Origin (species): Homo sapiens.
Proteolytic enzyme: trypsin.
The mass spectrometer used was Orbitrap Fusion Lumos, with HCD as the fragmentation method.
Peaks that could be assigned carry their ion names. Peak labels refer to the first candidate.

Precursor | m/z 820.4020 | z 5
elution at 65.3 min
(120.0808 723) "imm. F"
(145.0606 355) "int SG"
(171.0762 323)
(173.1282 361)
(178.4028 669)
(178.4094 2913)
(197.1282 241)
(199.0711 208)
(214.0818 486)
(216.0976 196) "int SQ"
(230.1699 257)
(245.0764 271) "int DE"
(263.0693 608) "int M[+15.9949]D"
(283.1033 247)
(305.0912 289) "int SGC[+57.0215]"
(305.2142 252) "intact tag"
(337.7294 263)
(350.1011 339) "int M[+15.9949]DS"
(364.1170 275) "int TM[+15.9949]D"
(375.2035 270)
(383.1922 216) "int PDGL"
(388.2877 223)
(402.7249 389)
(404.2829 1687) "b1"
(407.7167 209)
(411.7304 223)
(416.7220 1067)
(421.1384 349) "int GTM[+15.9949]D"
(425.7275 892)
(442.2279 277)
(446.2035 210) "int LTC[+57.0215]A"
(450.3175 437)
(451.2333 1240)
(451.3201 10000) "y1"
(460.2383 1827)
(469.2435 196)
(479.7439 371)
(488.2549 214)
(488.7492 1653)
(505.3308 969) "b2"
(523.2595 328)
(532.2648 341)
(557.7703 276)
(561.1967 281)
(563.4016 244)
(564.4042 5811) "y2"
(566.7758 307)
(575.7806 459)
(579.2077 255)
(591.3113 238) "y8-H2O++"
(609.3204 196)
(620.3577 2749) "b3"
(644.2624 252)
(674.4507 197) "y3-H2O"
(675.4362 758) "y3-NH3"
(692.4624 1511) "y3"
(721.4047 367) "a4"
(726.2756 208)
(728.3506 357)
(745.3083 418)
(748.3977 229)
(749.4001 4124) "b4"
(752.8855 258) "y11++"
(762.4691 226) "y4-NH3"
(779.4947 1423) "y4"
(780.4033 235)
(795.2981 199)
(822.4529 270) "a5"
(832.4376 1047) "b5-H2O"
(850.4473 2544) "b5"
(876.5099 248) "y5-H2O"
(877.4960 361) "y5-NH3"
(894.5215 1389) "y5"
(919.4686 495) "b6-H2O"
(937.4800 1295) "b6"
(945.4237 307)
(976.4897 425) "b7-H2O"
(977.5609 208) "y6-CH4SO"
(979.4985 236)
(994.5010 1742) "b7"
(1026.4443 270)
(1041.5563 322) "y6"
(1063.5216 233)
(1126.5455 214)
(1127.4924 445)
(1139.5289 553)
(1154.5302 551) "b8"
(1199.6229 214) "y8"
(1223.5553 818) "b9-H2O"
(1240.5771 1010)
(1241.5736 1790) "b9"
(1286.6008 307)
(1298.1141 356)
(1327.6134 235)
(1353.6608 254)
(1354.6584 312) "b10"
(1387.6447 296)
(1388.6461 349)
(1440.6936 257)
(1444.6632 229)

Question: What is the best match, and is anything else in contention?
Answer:
1. [+304.2071]-VTDETSGC[+57.0215]SLTC[+57.0215]AQFHPDGLIFGTGTM[+15.9949]DSQIK[+304.2071] - 99%

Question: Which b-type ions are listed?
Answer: b1, b2, b3, b4, b5, b6, b7, b8, b9 and b10.

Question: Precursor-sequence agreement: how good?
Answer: The theoretical value, m/z 820.4008, yields a relative error of +1.4 ppm.